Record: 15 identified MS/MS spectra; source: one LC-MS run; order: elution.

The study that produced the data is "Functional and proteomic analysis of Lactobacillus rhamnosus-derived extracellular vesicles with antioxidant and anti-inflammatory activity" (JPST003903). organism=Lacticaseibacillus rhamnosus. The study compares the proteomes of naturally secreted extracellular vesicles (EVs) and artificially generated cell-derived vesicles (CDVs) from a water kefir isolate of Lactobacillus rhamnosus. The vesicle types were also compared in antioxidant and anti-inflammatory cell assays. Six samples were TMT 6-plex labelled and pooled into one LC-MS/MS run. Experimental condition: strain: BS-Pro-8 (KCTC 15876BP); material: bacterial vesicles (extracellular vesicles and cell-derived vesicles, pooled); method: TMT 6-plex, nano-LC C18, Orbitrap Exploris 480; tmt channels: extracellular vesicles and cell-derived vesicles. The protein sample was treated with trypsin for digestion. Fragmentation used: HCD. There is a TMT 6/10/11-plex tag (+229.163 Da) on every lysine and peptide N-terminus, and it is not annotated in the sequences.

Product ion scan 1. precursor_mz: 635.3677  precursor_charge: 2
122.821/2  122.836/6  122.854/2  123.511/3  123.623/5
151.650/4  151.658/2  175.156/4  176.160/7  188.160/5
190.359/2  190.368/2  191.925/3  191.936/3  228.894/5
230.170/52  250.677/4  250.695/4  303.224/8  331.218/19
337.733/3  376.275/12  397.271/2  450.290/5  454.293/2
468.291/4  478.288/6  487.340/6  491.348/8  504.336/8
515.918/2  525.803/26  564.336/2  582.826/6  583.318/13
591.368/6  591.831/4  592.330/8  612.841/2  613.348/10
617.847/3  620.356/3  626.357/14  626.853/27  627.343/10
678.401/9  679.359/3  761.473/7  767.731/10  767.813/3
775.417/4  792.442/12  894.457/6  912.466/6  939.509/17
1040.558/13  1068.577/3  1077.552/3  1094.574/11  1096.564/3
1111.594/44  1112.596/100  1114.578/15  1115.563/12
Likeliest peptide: TFNSSQK - 0.99
Chemical formula: C50[13C]8H94N12[15N]2O17; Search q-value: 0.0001; Observed mass: 1268.721 Da; Order not shown by the fragments: none
Explained peaks: 230.170 intact tag, 303.224 a1, 331.218 b1, 376.275 y1, 450.290 a2, 478.288 b2, 504.336 y2, 564.336 a3, 591.368 y3, 592.330 b3, 626.357 precursor-H2O^2+, 626.853 precursor-NH3^2+, 678.401 y4, 679.359 b4, 775.417 y5-NH3, 792.442 y5, 894.457 b6, 939.509 y6

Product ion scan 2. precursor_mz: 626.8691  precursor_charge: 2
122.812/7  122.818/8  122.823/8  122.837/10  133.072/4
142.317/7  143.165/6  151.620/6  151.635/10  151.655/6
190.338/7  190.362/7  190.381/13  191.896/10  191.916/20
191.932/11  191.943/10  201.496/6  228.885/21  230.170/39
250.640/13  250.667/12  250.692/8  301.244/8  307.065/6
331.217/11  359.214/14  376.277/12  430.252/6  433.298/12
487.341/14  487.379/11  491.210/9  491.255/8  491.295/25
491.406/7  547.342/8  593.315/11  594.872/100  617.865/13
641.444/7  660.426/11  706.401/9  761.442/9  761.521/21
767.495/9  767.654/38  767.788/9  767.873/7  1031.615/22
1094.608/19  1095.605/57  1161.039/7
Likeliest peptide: EAYLNGK - 0.90
Chemical formula: C51[13C]8H95N11[15N]2O16; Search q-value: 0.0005; Observed mass: 1251.724 Da; Order not shown by the fragments: none
Explained peaks: 230.170 intact tag, 331.217 a1, 359.214 b1, 376.277 y1, 430.252 b2, 433.298 y2, 547.342 y3, 593.315 b3, 617.865 precursor-H2O^2+, 660.426 y4, 706.401 b4

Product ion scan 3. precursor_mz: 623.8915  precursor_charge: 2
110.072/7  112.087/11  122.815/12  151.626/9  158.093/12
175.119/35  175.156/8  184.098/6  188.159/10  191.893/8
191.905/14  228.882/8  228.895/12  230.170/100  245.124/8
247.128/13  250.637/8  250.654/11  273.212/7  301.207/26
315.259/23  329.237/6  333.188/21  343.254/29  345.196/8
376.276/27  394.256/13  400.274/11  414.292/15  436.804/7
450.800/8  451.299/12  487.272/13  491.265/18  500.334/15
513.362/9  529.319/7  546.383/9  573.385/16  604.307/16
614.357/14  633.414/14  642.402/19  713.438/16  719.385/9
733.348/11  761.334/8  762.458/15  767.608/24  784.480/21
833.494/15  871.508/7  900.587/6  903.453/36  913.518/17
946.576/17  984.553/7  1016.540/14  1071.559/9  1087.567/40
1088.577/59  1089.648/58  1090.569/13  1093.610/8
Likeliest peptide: ALAESGIK - 0.90
Chemical formula: C50[13C]8H101N11[15N]2O16; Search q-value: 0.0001; Observed mass: 1245.768 Da; Order not shown by the fragments: G6-I7
Explained peaks: 230.170 intact tag, 273.212 a1, 301.207 b1, 376.276 y1, 414.292 b2, 546.383 y3, 633.414 y4, 762.458 y5, 833.494 y6, 871.508 b7, 946.576 y7

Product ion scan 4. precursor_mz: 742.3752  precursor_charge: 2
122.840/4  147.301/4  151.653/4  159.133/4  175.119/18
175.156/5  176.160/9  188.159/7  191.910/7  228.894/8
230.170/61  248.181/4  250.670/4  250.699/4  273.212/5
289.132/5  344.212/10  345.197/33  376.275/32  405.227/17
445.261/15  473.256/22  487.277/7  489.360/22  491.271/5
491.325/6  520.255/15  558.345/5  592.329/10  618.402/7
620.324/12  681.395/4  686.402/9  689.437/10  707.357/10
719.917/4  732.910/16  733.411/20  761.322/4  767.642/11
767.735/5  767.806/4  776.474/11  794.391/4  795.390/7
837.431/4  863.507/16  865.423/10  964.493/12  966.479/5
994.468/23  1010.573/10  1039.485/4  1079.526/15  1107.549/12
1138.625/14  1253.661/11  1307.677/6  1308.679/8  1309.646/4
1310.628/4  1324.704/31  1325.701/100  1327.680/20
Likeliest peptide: NTLQYDDVMR - 0.99
Chemical formula: C60[13C]4H103N16[15N]O21S; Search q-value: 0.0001; Protein's organism: Lacticaseibacillus rhamnosus; Observed mass: 1482.736 Da; Order not shown by the fragments: Y5-D6, V8-M9
Explained peaks: 175.119 y1, 230.170 intact tag, 289.132 y2-NH3, 344.212 b1, 405.227 y3, 445.261 b2, 520.255 y4, 558.345 b3, 686.402 b4, 964.493 b6, 1039.485 y8, 1079.526 b7
Probably mixed in: DQFSSAELK (2+, m/z 741.91): 376.275 y1, 473.256 b2, 489.360 y2, 618.402 y3, 620.324 b3, 689.437 y4, 707.357 b4, 776.474 y5, 794.391 b5, 863.507 y6, 865.423 b6, 994.468 b7, 1010.573 y7, 1107.549 b8, 1138.625 y8

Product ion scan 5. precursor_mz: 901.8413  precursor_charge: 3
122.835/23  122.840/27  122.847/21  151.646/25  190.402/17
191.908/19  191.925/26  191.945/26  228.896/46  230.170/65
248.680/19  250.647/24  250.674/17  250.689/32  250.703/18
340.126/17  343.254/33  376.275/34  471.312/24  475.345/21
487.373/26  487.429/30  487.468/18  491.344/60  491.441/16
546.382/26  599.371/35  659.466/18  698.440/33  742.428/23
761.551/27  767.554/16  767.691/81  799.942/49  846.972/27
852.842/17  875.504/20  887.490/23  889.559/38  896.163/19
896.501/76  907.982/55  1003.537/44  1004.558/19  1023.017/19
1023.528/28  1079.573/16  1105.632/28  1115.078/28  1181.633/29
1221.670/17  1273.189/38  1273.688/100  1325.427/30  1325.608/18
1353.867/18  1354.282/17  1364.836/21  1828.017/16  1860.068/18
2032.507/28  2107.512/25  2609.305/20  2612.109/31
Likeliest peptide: IQQVPSEKDDTDTELAVK - 0.99
Chemical formula: C109[13C]12H202N25[15N]3O40; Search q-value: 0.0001; Observed mass: 2702.502 Da; Order not shown by the fragments: P5-E7, K8-D9, T11-D12, T13-E14
Explained peaks: 230.170 intact tag, 343.254 b1, 376.275 y1, 471.312 b2, 475.345 y2, 546.382 y3, 599.371 b3, 659.466 y4, 698.440 b4, 742.428 b9^2+, 799.942 b10^2+, 846.972 y11^2+, 889.559 y6, 896.163 precursor-NH3^3+, 907.982 b12^2+, 1003.537 y14^2+, 1023.017 b14^2+, 1079.573 b15^2+, 1105.632 y8, 1115.078 b16^2+

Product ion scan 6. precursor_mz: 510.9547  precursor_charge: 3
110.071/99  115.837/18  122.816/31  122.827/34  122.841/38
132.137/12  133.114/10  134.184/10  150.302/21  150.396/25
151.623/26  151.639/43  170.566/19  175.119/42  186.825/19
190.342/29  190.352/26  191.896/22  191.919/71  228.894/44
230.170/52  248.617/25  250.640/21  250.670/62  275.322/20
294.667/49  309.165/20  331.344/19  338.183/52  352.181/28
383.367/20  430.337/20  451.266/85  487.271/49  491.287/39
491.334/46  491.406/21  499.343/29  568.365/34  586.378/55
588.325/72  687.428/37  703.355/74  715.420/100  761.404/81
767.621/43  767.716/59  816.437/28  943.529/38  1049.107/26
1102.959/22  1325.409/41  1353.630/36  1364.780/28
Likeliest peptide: VIGSELDHLYR - 0.99
Chemical formula: C66[13C]4H112N17[15N]O20; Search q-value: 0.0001; Protein's organism: Lacticaseibacillus rhamnosus; Observed mass: 1529.842 Da; Order not shown by the fragments: V1-G3
Explained peaks: 110.071 immonium H, 175.119 y1, 230.170 intact tag, 294.667 y4^2+, 338.183 y2, 352.181 y5^2+, 451.266 y3, 499.343 b3, 568.365 b4-H2O, 586.378 b4, 588.325 y4, 687.428 a5, 703.355 y5, 715.420 b5, 816.437 y6, 943.529 b7

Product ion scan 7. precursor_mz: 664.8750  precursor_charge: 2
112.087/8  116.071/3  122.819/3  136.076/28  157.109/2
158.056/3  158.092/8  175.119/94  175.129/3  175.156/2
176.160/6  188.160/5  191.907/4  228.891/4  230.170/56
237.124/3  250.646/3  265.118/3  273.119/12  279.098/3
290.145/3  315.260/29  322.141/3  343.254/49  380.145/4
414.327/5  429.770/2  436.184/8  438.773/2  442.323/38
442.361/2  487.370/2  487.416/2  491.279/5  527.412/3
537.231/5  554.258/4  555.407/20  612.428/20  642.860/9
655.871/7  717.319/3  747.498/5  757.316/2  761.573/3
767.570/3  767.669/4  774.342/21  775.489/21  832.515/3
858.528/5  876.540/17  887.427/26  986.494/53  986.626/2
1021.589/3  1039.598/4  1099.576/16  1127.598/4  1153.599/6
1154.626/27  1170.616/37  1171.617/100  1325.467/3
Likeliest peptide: IVIGYTYDR - 0.99
Chemical formula: C59[13C]4H98N13[15N]O17; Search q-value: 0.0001; Protein's organism: Lacticaseibacillus rhamnosus; Observed mass: 1327.735 Da; Order not shown by the fragments: none
Explained peaks: 112.087 immonium R-NH3, 136.076 immonium Y, 157.109 y1-H2O, 158.092 y1-NH3, 175.119 y1, 230.170 intact tag, 237.124 YT-CO internal, 265.118 YT internal, 273.119 y2-NH3, 279.098 YD internal, 290.145 y2, 315.260 a1, 322.141 GYT internal, 343.254 b1, 380.145 TYD internal, 414.327 a2, 436.184 y3-NH3, 442.323 b2, 527.412 a3, 537.231 y4-NH3, 554.258 y4, 555.407 b3, 612.428 b4, 655.871 precursor-H2O^2+, 717.319 y5, 747.498 a5, 757.316 y6-NH3, 774.342 y6, 775.489 b5, 858.528 b6-H2O, 876.540 b6, 887.427 y7, 986.494 y8, 1021.589 b7-H2O, 1039.598 b7, 1154.626 b8

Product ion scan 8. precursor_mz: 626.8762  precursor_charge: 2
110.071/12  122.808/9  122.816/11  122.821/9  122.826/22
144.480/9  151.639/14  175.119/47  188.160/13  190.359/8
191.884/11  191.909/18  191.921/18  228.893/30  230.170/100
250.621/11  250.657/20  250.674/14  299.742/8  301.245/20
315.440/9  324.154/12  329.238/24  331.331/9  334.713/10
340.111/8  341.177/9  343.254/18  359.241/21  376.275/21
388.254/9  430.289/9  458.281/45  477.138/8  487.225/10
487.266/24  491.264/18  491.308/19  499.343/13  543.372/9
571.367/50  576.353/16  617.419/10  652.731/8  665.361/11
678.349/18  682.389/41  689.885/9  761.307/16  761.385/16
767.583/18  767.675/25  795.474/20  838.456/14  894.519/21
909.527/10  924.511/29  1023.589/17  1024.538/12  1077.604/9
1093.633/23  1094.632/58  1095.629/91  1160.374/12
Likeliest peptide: VELPPEIAR - 0.99
Chemical formula: C54[13C]4H98N13[15N]O16; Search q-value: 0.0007; Observed mass: 1251.738 Da; Order not shown by the fragments: P4-E6, I7-A8
Explained peaks: 175.119 y1, 230.170 intact tag, 301.245 a1, 324.154 PPE internal, 329.238 b1, 359.241 y3, 430.289 a2, 458.281 b2, 543.372 a3, 571.367 b3, 665.361 y6-NH3, 682.389 y6, 795.474 y7, 894.519 b6, 924.511 y8

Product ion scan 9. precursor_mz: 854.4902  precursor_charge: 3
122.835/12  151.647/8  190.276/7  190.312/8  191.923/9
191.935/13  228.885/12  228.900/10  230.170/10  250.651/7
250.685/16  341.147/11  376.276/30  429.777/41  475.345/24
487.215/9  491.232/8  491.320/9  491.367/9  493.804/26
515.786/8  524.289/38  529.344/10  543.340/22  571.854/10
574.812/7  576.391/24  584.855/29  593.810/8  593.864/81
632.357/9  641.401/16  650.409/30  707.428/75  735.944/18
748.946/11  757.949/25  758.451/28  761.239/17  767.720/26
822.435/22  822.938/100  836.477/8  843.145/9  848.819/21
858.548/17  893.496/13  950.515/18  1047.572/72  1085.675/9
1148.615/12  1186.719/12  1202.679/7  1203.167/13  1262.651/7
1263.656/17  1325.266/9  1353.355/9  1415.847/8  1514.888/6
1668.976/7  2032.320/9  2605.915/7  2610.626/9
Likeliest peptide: KVGDQVTINTPGGEMTVK - 0.99
Chemical formula: C103[13C]12H196N25[15N]3O34S; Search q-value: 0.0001; Protein's organism: Lacticaseibacillus rhamnosus; Observed mass: 2560.449 Da; Order not shown by the fragments: K1-D4
Explained peaks: 230.170 intact tag, 341.147 PGGE internal, 376.276 y1, 429.777 b4^2+, 475.345 y2, 493.804 b5^2+, 524.289 y8^2+, 543.340 b6^2+, 574.812 y9^2+, 576.391 y3, 584.855 b7-H2O^2+, 593.864 b7^2+, 641.401 b8-H2O^2+, 650.409 b8^2+, 707.428 y4, 748.946 b10-H2O^2+, 757.949 b10^2+, 758.451 b10^2+ isotope, 836.477 y5, 848.819 precursor-NH3^3+, 858.548 b4, 893.496 y6, 950.515 y7, 1047.572 y8, 1085.675 b6, 1148.615 y9, 1186.719 b7, 1262.651 y10, 1514.888 b10, 1668.976 b12

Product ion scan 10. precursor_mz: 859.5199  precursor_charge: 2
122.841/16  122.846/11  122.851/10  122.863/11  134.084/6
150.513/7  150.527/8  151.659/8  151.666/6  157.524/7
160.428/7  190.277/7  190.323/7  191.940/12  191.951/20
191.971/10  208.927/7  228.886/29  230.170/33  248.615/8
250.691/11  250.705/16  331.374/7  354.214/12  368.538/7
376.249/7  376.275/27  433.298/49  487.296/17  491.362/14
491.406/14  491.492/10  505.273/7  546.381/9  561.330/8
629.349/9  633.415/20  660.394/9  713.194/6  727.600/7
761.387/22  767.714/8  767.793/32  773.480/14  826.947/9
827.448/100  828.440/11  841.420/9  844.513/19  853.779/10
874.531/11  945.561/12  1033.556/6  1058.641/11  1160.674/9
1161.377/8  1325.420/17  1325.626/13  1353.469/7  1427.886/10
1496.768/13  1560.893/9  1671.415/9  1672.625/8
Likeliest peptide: MTVVLTPQATAK - 0.90
Chemical formula: C71[13C]8H138N16[15N]2O21S; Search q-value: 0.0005; Protein's organism: Lacticaseibacillus rhamnosus; Observed mass: 1717.025 Da; Order not shown by the fragments: M1-V3, P7-A11
Explained peaks: 230.170 intact tag, 376.275 y1, 561.330 b3, 660.394 b4, 773.480 b5, 844.513 y6, 874.531 b6, 945.561 y7, 1058.641 y8

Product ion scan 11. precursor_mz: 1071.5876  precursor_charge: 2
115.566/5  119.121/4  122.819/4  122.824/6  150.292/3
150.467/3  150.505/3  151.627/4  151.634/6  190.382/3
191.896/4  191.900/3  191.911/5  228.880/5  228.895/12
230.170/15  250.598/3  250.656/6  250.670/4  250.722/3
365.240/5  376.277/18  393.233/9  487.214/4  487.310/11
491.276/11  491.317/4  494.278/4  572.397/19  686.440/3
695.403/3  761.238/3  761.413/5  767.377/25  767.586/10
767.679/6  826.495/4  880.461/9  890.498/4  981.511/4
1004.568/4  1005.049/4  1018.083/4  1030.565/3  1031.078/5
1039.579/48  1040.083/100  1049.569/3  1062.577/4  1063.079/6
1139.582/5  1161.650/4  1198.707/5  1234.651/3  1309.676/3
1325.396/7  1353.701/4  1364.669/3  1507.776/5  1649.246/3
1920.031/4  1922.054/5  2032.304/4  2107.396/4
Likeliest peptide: YTGTDITGTLGM[+15.9949]NPVK - 0.99
Chemical formula: C88[13C]8H158N20[15N]2O30S; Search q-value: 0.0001; Observed mass: 2141.161 Da; Order not shown by the fragments: G3-D5, G8-T9, P14-V15
Explained peaks: 230.170 intact tag, 365.240 a1, 376.277 y1, 393.233 b1, 494.278 b2, 572.397 y3, 686.440 y4, 767.377 b5, 826.495 y6-CH4SO, 880.461 b6, 890.498 y6, 981.511 b7, 1039.579 precursor-CH4SO^2+, 1040.083 precursor-CH4SO^2+ isotope, 1062.577 precursor-H2O^2+, 1063.079 precursor-H2O^2+ isotope, 1139.582 b9, 1161.650 y9, 1198.707 y10-CH4SO, 1234.651 b10-H2O, 1309.676 b11

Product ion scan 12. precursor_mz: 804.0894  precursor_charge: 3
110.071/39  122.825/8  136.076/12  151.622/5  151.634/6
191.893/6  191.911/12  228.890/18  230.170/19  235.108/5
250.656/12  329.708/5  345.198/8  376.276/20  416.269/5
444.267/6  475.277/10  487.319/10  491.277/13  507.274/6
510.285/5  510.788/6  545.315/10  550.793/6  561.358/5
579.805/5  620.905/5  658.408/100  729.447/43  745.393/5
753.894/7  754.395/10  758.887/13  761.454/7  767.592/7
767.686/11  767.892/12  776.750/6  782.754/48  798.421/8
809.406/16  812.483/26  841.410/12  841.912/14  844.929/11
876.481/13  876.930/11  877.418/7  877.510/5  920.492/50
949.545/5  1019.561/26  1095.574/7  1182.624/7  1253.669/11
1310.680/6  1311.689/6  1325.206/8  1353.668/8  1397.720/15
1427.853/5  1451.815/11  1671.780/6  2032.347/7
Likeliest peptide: DVTLFDVYAGSHM[+15.9949]APGQK - 0.99
Chemical formula: C102[13C]8H170N24[15N]2O32S; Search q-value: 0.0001; Protein's organism: Lacticaseibacillus rhamnosus; Observed mass: 2409.246 Da; Order not shown by the fragments: F5-D6, G16-Q17
Explained peaks: 110.071 immonium H, 136.076 immonium Y, 230.170 intact tag, 235.108 YA internal, 329.708 y4^2+, 345.198 b1, 376.276 y1, 416.269 a2, 444.267 b2, 475.277 y7-CH4SO^2+, 507.274 y7^2+, 545.315 b3, 550.793 y8^2+, 561.358 y3, 658.408 b4, 729.447 y5, 758.887 b12-H2O^2+, 767.892 b12^2+, 782.754 precursor-CH4SO^3+, 798.421 precursor-NH3^3+, 812.483 y6-CH4SO, 841.410 b13^2+, 841.912 b13^2+ isotope, 876.481 y6, 876.930 b14^2+, 920.492 b6, 949.545 y7-CH4SO, 1019.561 b7, 1182.624 b8, 1253.669 b9, 1310.680 b10, 1311.689 b10 isotope, 1397.720 b11

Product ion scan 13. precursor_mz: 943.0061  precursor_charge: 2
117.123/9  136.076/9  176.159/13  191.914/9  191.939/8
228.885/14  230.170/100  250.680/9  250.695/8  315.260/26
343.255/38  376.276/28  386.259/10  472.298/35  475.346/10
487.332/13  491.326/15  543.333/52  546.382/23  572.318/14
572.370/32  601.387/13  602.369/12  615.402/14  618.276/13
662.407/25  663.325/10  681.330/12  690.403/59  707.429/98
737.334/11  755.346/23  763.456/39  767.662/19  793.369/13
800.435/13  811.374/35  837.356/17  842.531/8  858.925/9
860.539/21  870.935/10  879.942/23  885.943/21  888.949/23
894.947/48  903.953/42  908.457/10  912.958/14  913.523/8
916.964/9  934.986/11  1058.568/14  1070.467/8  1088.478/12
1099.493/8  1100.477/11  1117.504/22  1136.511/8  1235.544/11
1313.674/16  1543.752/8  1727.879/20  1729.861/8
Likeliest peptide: LNDEVIYYSPSISR - 0.90
Chemical formula: C82[13C]4H134N19[15N]O27; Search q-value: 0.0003; Protein's organism: Lacticaseibacillus rhamnosus; Observed mass: 1883.998 Da; Order not shown by the fragments: N2-D3, E4-V5, Y7-R14
Explained peaks: 136.076 immonium Y, 230.170 intact tag, 315.260 a1, 343.255 b1, 800.435 b5, 913.523 b6, 1058.568 b7-H2O, 1313.674 y11

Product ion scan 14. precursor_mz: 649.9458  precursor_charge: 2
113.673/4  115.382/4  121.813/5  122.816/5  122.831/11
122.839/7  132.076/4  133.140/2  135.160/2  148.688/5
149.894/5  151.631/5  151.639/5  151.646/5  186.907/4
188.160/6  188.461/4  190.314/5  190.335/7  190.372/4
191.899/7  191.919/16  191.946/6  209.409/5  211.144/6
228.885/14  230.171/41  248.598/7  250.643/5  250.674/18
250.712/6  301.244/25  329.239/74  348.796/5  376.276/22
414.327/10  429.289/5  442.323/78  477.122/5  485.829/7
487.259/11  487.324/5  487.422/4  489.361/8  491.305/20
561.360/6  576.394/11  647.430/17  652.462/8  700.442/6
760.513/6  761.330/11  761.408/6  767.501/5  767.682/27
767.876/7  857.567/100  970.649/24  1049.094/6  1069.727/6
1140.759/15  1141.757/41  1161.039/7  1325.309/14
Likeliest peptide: VIPLASLK - 0.99
Chemical formula: C56[13C]8H113N11[15N]2O14; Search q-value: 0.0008; Observed mass: 1297.877 Da; Order not shown by the fragments: none
Explained peaks: 211.144 IP internal, 230.171 intact tag, 301.244 a1, 329.239 b1, 376.276 y1, 414.327 a2, 429.289 y6^2+, 442.323 b2, 485.829 y7^2+, 489.361 y2, 576.394 y3, 647.430 y4, 652.462 b4, 760.513 y5, 857.567 y6, 970.649 y7

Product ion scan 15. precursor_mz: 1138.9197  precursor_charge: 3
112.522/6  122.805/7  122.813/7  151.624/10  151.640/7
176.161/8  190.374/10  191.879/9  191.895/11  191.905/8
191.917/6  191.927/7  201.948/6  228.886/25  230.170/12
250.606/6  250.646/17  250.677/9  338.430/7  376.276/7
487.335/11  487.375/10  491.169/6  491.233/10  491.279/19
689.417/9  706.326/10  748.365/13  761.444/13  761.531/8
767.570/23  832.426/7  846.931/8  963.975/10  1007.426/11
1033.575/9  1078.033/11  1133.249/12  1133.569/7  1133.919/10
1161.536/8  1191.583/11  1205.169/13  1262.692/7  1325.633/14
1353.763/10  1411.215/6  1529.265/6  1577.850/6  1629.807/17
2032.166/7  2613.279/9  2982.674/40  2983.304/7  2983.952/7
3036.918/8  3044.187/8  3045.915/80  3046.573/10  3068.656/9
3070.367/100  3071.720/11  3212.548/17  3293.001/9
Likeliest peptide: ETMDGEDMKPVFSIDLDTGSVANQK - 0.90
Chemical formula: C138[13C]12H243N32[15N]3O50S2; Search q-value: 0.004; Observed mass: 3413.737 Da; Order not shown by the fragments: E1-D4, G5-D7, M8-K9, P10-D17, T18-V21, A22-Q24
Explained peaks: 230.170 intact tag, 376.276 y1, 689.417 y4, 706.326 b4, 748.365 b9^2+, 1007.426 b7, 1033.575 y8, 1133.249 precursor-NH3^3+, 1191.583 b17^2+